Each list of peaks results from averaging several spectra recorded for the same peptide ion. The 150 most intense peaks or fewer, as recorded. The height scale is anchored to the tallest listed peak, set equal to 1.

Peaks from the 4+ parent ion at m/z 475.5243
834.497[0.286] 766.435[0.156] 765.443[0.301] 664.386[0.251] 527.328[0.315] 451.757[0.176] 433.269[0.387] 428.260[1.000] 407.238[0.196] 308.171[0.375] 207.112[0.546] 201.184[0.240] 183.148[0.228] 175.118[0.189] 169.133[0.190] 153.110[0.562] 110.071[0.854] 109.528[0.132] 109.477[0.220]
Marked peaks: 110.071 imm H | 175.118 y1 | 308.171 internal-GLH | 407.238 internal-VGLH | 428.260 y4 | 433.269 b1 | 527.328 y5 | 664.386 y6 | 834.497 y8
What it could be:
1. (itraq8)-QEGLSFVGLHVPVGR [0.90]
From protein: Ferredoxin--nitrite reductase, chloroplastic (NIR1, Q39161)
Order not fixed by the main ion series: E2-V7, G8-L9, P12-G14

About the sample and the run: Organism(s): Arabidopsis thaliana. Acquired with HCD fragmentation.